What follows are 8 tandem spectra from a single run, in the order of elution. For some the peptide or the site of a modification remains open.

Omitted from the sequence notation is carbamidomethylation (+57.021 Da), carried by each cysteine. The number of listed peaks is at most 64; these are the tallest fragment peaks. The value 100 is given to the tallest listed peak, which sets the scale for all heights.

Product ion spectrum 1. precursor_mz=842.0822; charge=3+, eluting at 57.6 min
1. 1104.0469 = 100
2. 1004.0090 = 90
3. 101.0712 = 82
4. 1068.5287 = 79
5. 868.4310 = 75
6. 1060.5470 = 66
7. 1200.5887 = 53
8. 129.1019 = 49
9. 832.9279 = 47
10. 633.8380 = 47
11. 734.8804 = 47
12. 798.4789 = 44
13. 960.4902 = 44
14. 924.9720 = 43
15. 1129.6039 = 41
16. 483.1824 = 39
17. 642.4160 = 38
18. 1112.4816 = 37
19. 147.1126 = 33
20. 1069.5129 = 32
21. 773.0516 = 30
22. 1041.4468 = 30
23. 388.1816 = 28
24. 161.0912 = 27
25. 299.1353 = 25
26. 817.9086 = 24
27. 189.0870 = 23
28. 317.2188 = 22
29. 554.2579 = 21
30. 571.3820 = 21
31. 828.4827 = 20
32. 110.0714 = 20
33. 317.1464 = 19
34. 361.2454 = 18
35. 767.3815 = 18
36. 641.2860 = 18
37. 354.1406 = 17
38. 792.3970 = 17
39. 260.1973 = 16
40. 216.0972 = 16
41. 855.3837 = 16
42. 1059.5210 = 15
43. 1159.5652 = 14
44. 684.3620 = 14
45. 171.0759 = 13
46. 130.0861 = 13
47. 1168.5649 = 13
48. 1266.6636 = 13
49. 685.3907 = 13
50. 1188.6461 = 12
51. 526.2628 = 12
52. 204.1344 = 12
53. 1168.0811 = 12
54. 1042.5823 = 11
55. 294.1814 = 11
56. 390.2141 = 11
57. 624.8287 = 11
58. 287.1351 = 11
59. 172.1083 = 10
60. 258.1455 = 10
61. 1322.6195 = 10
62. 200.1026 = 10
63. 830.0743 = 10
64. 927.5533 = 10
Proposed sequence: TSQAESALTTSEEKPEETTSVGLK as its M+1 isotope
Probability: 99%
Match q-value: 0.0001
Neutral mass: 2523.225 Da (M+1 peak)
Residues whose order the peaks leave open: T1-S2, S11-E13, P15-V21
Fragment assignments: 101.0712 -> imm. Q; 129.1019 -> y1-H2O+; 130.0861 -> y1-NH3+; 147.1126 -> y1+; 161.0912 -> a2+; 171.0759 -> b2-H2O+; 172.1083 -> int(QA-CO); 189.0870 -> b2+; 200.1026 -> int(QA); 216.0972 -> int(SQ); 258.1455 -> int(EK); 260.1973 -> y2+; 287.1351 -> int(SQA); 299.1353 -> b3-H2O+; 317.1464 -> b3+; 317.2188 -> y3+; 388.1816 -> b4+; 767.3815 -> y14++; 817.9086 -> y15++; 868.4310 -> y16++; 924.9720 -> y17++; 960.4902 -> y18++; 1004.0090 -> y19++; 1059.5210 -> y20-H2O++; 1060.5470 -> y10+; 1068.5287 -> y20++; 1104.0469 -> y21++; 1159.5652 -> y22-NH3++; 1168.0811 -> y22++; 1188.6461 -> y11+

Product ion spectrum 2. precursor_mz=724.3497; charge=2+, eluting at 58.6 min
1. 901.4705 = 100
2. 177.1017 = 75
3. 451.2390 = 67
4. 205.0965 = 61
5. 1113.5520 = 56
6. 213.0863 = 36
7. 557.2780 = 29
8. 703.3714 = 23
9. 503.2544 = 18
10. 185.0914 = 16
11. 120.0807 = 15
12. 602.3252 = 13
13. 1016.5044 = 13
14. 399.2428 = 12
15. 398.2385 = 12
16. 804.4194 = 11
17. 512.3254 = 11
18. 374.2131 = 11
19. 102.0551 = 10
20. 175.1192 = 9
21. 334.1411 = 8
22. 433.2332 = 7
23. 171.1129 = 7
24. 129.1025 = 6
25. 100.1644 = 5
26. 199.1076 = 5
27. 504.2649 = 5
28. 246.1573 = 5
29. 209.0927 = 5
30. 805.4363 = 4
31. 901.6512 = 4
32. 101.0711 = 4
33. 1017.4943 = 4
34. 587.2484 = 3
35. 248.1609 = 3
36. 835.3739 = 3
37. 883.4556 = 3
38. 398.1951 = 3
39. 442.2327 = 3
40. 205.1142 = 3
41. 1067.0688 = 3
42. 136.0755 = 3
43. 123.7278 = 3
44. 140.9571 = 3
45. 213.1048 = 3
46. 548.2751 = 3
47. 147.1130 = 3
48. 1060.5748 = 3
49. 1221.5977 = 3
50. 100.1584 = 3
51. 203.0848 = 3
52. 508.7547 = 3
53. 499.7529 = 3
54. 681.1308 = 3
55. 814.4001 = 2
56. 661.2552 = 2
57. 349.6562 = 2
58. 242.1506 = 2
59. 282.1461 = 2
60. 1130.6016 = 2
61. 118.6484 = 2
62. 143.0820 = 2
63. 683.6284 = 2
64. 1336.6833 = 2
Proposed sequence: GFEPDPTTVEQAR as its M+1 isotope
Probability: 99%
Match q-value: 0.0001
Species: Marchantia polymorpha
Neutral mass: 1446.685 Da (M+1 peak)
Residues whose order the peaks leave open: G1-F2
Fragment assignments: 101.0711 -> imm. Q; 102.0551 -> imm. E; 120.0807 -> imm. F; 171.1129 -> int(PT-CO); 175.1192 -> y1+; 177.1017 -> a2+; 185.0914 -> int(PD-CO); 199.1076 -> int(PT); 205.0965 -> b2+; 213.0863 -> int(PD); 246.1573 -> y2+; 334.1411 -> b3+; 374.2131 -> y3+; 442.2327 -> y8-H2O++; 451.2390 -> y8++; 499.7529 -> y9-H2O++; 503.2544 -> y4+; 508.7547 -> y9++; 548.2751 -> y10-H2O++; 557.2780 -> y10++; 602.3252 -> y5+; 703.3714 -> y6+; 804.4194 -> y7+; 883.4556 -> y8-H2O+; 901.4705 -> y8+; 1016.5044 -> y9+; 1113.5520 -> y10+

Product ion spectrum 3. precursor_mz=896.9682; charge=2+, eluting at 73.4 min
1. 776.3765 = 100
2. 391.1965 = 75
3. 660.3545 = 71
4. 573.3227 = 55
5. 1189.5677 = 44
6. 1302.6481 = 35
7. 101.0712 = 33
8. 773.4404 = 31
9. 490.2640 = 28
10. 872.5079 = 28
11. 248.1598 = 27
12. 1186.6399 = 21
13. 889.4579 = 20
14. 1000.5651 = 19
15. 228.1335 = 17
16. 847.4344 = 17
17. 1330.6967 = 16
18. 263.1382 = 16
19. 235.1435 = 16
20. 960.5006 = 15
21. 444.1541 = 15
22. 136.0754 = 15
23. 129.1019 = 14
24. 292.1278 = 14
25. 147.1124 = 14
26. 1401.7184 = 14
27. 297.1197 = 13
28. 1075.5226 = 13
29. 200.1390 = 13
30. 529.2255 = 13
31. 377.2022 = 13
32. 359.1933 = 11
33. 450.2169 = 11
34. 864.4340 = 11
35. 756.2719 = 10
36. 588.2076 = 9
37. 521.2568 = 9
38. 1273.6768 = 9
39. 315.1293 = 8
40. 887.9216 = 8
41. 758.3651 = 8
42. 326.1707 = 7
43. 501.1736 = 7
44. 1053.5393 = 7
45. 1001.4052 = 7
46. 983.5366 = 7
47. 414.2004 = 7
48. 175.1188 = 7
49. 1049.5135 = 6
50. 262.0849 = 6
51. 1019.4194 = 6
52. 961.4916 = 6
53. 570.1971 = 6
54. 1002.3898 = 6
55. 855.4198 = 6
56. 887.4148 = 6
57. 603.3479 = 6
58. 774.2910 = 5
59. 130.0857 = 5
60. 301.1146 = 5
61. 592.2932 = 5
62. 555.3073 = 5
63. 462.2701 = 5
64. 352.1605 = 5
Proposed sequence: VYQVINDALPSAASDTK as its M+1 isotope
Probability: 90%
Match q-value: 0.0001
Species: Marchantia polymorpha
Neutral mass: 1791.922 Da (M+1 peak)
Residues whose order the peaks leave open: V1-Y2, P10-S11, S14-D15
Fragment assignments: 101.0712 -> imm. Q; 129.1019 -> y1-H2O+; 130.0857 -> y1-NH3+; 136.0754 -> imm. Y; 147.1124 -> y1+; 200.1390 -> int(QV-CO); 228.1335 -> int(QV); 235.1435 -> a2+; 248.1598 -> y2+; 263.1382 -> b2+; 292.1278 -> int(YQ); 301.1146 -> int(NDA); 391.1965 -> b3+; 414.2004 -> int(INDA); 450.2169 -> y4+; 462.2701 -> a4+; 490.2640 -> b4+; 521.2568 -> y5+; 529.2255 -> int(PSAASD); 592.2932 -> y6+; 603.3479 -> b5+; 758.3651 -> y8-H2O+; 776.3765 -> y8+; 889.4579 -> y9+; 960.5006 -> y10+; 1075.5226 -> y11+; 1189.5677 -> y12+; 1302.6481 -> y13+; 1401.7184 -> y14+

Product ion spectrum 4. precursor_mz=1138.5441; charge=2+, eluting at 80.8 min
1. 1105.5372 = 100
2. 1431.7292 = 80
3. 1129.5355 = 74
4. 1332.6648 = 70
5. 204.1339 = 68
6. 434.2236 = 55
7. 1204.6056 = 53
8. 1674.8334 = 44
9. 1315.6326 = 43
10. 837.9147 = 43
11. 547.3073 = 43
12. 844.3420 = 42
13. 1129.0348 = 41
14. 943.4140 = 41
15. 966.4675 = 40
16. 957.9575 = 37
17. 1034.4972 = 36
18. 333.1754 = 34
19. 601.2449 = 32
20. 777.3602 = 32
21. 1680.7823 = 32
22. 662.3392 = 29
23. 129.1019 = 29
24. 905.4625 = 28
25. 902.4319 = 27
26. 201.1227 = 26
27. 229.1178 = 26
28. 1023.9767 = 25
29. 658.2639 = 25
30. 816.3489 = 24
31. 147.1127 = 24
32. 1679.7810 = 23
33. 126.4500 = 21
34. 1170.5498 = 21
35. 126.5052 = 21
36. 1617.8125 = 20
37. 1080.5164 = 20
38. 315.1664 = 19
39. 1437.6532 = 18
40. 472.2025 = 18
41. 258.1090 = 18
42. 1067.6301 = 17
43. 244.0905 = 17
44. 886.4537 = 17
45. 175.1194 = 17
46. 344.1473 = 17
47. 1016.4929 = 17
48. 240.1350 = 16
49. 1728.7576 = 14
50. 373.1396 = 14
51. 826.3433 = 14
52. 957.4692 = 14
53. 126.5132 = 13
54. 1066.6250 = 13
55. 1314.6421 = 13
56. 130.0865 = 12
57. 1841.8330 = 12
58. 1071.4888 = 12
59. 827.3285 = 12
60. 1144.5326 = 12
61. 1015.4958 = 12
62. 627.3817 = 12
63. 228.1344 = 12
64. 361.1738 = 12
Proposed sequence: DLDQEGWVQVAEKDDLTEGK as its M+1 isotope
Probability: 99%
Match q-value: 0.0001
Neutral mass: 2275.074 Da (M+1 peak)
Residues whose order the peaks leave open: none
Fragment assignments: 129.1019 -> y1-H2O+; 130.0865 -> y1-NH3+; 147.1127 -> y1+; 201.1227 -> a2+; 204.1339 -> y2+; 228.1344 -> int(VQ); 229.1178 -> b2+; 244.0905 -> int(DQ); 258.1090 -> int(QE); 315.1664 -> y3-H2O+; 333.1754 -> y3+; 344.1473 -> b3+; 434.2236 -> y4+; 472.2025 -> b4+; 547.3073 -> y5+; 601.2449 -> b5+; 658.2639 -> b6+; 662.3392 -> y6+; 777.3602 -> y7+; 816.3489 -> a7+; 826.3433 -> b7-H2O+; 827.3285 -> b7-NH3+; 837.9147 -> y15++; 844.3420 -> b7+; 902.4319 -> y16++; 905.4625 -> y8+; 943.4140 -> b8+; 957.4692 -> y17-H2O++; 957.9575 -> y17-NH3++; 966.4675 -> y17++; 1016.4929 -> y9-H2O+; 1023.9767 -> y18++; 1034.4972 -> y9+; 1080.5164 -> y19++; 1105.5372 -> y10+; 1129.0348 -> prec-H2O++; 1129.5355 -> prec-NH3++; 1170.5498 -> b10+; 1204.6056 -> y11+; 1314.6421 -> y12-H2O+; 1315.6326 -> y12-NH3+; 1332.6648 -> y12+; 1431.7292 -> y13+; 1617.8125 -> y14+; 1674.8334 -> y15+; 1728.7576 -> b15+; 1841.8330 -> b16+

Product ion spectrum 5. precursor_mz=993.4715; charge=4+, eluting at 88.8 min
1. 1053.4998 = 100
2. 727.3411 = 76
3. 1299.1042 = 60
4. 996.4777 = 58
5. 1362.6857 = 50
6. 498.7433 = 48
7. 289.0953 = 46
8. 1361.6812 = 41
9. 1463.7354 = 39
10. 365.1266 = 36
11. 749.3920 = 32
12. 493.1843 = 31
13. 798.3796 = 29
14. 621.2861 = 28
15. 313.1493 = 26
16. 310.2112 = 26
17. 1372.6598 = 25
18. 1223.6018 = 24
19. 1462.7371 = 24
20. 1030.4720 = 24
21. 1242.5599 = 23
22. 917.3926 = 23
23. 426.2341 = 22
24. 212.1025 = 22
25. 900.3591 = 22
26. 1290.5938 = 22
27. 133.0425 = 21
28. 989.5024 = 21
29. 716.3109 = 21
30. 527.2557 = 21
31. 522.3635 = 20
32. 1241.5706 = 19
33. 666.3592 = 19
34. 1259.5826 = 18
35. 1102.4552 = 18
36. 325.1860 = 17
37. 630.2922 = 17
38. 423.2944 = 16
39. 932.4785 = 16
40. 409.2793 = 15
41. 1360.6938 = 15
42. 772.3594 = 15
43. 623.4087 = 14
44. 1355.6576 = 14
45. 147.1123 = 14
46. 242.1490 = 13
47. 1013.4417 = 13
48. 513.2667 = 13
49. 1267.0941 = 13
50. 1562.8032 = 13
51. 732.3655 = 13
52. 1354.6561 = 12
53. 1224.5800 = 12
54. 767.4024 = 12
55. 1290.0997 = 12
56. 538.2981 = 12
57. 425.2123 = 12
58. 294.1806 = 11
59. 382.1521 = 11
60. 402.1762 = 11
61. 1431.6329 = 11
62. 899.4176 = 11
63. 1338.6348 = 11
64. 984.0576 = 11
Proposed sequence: GFCQPNNVLQTLPSGALSCVNTDGTNGLGPTAGTM[Oxidation]QFK as its M+2 isotope
Probability: 50%
Could also be: GFCQPNNVLQTLPSGALSCVNTDGTN[Deamidated]GLGPTAGTM[Oxidation]QFK as its M+1 isotope (confidence 35%)
Deamidation and a 13C precursor both add about 1 Da.
Species: Marchantia polymorpha
Neutral mass: 3969.857 Da (M+2 peak)
Fragment assignments (top candidate): 133.0425 -> imm. C(cam); 147.1123 -> y1+; 212.1025 -> int(PN); 242.1490 -> int(LQ); 289.0953 -> int(CQ); 294.1806 -> y2+; 313.1493 -> int(PSGA); 325.1860 -> int(GLGP); 365.1266 -> b3+; 425.2123 -> int(PNNV); 426.2341 -> int(PSGAL); 493.1843 -> b4+; 498.7433 -> y9++; 513.2667 -> int(PSGALS); 527.2557 -> y10++; 538.2981 -> int(PNNVL); 666.3592 -> int(PNNVLQ); 727.3411 -> y6+; 798.3796 -> y7+; 899.4176 -> y8+; 900.3591 -> b8-NH3+; 917.3926 -> b8+; 932.4785 -> y9-CH4SO+; 989.5024 -> y10-CH4SO+; 996.4777 -> y9+; 1013.4417 -> b9-NH3+; 1030.4720 -> b9+; 1053.4998 -> y10+; 1223.6018 -> y12+; 1241.5706 -> b11-H2O+; 1242.5599 -> b11-NH3+; 1259.5826 -> b11+; 1267.0941 -> y26-CH4SO++; 1290.0997 -> y26-H2O++; 1290.5938 -> y26-NH3++; 1299.1042 -> y26++; 1354.6561 -> b12-H2O+; 1355.6576 -> b12-H2O+ iso1; 1372.6598 -> b12+

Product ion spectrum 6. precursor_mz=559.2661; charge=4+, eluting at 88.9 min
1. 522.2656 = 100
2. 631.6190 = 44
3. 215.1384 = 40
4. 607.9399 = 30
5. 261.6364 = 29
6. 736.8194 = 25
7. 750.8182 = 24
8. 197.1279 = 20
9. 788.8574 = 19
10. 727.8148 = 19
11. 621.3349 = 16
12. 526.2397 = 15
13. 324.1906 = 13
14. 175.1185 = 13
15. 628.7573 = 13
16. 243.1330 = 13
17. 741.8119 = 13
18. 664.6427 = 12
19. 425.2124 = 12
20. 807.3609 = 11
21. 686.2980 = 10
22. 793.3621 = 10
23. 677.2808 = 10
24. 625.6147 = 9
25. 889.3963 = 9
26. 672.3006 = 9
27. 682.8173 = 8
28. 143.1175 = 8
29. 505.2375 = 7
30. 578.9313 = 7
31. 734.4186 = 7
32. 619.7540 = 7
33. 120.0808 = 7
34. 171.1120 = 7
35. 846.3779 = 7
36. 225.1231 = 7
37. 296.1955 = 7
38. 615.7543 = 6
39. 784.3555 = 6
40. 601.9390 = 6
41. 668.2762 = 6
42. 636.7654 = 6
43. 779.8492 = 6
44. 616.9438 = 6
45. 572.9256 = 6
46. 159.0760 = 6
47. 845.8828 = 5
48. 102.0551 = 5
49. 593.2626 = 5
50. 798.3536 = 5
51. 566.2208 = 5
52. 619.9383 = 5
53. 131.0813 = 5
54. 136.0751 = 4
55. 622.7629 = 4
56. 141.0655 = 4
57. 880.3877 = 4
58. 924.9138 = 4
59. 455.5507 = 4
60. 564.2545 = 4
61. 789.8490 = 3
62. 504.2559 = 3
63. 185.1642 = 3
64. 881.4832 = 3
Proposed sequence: ELVASGTPDSFGGPFLVPSYR + a calcium ion in place of two protons (+37.947 Da) (site open)
Probability: 40%
Could also be: another sequence or form (confidence 60%)
Neutral mass: 2233.035 Da
Fragment assignments: 102.0551 -> a1+; 120.0808 -> imm. F; 131.0813 -> int(AS-CO); 136.0751 -> imm. Y; 141.0655 -> int(AS-H2O); 143.1175 -> int(VA-CO); 159.0760 -> int(AS); 171.1120 -> int(VA); 175.1185 -> y1+; 197.1279 -> int(VP); 215.1384 -> a2+; 225.1231 -> b2-H2O+; 243.1330 -> b2+; 261.6364 -> y4++; 324.1906 -> b3-H2O+; 425.2124 -> y3+; 504.2559 -> y4-H2O+; 505.2375 -> y4-NH3+; 522.2656 -> y4+; 621.3349 -> y5+; 734.4186 -> y6+; 779.8492 -> y14-H2O++; 788.8574 -> y14++; 881.4832 -> y7+

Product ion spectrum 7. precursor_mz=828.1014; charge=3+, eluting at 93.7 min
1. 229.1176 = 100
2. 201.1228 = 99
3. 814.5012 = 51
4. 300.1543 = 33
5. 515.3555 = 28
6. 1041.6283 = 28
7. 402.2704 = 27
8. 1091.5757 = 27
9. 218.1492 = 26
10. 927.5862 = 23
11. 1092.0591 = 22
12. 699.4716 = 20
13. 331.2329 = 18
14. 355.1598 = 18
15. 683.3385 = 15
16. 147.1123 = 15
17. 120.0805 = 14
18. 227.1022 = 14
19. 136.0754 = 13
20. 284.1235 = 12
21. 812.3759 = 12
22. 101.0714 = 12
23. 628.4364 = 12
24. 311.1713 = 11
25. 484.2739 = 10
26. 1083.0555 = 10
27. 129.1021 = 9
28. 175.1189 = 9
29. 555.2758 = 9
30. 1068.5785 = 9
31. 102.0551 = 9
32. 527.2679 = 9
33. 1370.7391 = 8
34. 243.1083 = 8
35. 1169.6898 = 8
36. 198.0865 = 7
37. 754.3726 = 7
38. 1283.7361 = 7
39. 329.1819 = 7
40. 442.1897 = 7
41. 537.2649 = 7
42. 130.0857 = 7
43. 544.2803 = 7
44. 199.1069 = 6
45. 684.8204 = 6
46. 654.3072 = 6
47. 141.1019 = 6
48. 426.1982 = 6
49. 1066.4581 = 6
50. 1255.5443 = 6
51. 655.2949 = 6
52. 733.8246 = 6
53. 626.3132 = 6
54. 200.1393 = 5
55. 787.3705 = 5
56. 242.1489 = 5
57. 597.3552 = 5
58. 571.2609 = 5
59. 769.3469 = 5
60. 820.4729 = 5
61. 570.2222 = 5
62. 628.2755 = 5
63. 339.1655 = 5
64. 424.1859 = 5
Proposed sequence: DIAPEGASLQESNQNLDAIIALAK as its M+1 isotope
Probability: 98%
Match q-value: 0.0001
Species: Marchantia polymorpha
Neutral mass: 2481.282 Da (M+1 peak)
Residues whose order the peaks leave open: D1-I2, P4-A7, S8-S12
Fragment assignments: 101.0714 -> imm. Q; 102.0551 -> imm. E; 129.1021 -> y1-H2O+; 130.0857 -> y1-NH3+; 147.1123 -> y1+; 199.1069 -> int(PE-CO); 200.1393 -> y2-H2O+; 201.1228 -> a2+; 218.1492 -> y2+; 227.1022 -> int(PE); 229.1176 -> b2+; 242.1489 -> int(LQ); 243.1083 -> int(NQ); 284.1235 -> int(PEG); 300.1543 -> b3+; 311.1713 -> int(SLQ-H2O); 329.1819 -> int(SLQ); 331.2329 -> y3+; 355.1598 -> int(APEG); 402.2704 -> y4+; 442.1897 -> int(PEGAS); 515.3555 -> y5+; 555.2758 -> int(PEGASL); 626.3132 -> a7+; 628.4364 -> y6+; 654.3072 -> b7+; 699.4716 -> y7+; 814.5012 -> y8+; 927.5862 -> y9+; 1041.6283 -> y10+; 1083.0555 -> y21-NH3++; 1091.5757 -> y21++; 1169.6898 -> y11+; 1283.7361 -> y12+

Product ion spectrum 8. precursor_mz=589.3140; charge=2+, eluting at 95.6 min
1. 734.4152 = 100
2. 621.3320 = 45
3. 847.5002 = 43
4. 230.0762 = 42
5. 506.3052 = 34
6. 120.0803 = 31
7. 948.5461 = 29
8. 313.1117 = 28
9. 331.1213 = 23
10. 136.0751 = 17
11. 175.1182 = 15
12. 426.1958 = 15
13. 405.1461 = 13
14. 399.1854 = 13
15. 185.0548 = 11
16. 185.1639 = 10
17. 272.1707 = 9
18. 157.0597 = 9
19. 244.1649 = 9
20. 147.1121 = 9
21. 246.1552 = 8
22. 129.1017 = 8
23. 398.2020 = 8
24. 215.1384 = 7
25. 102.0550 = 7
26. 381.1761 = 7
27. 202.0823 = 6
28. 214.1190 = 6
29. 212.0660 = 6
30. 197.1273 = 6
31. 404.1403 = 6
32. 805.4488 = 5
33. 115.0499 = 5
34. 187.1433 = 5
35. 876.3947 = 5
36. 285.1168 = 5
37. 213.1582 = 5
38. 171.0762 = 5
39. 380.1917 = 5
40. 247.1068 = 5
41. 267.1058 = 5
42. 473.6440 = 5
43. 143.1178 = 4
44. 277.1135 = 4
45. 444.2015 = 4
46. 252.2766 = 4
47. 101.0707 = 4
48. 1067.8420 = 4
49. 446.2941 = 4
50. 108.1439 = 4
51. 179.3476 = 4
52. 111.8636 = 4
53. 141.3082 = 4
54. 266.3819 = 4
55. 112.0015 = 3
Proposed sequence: N[Deamidated]NTLLDFLAR
Probability: 60%
Could also be: NN[Deamidated]TLLDFLAR (confidence 40%)
Same sequence; the site is what is uncertain.
Species: Marchantia polymorpha
Neutral mass: 1176.613 Da
Fragment assignments (top candidate): 120.0803 -> imm. F; 175.1182 -> y1+; 187.1433 -> int(TL-CO); 197.1273 -> int(TL-H2O); 202.0823 -> a2+; 212.0660 -> b2-H2O+; 215.1384 -> int(TL); 230.0762 -> b2+; 246.1552 -> y2+; 313.1117 -> b3-H2O+; 331.1213 -> b3+; 426.1958 -> b4-H2O+; 444.2015 -> b4+; 506.3052 -> y4+; 621.3320 -> y5+; 734.4152 -> y6+; 847.5002 -> y7+; 948.5461 -> y8+

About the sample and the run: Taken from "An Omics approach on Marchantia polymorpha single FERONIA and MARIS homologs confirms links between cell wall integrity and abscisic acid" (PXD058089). Organism: Marchantia polymorpha. Recorded for this sample: run type: fraction series; material: thallus with rhizoids; pooled conditions: Tak-1, Tak-2, Mpfer-1, Mpmri-1; extract: strong cation exchange fractionation; fraction: SCX fraction 5. Protein digestion was performed with trypsin. For these measurements the instrument was Q Exactive Plus and fragmentation was done by HCD.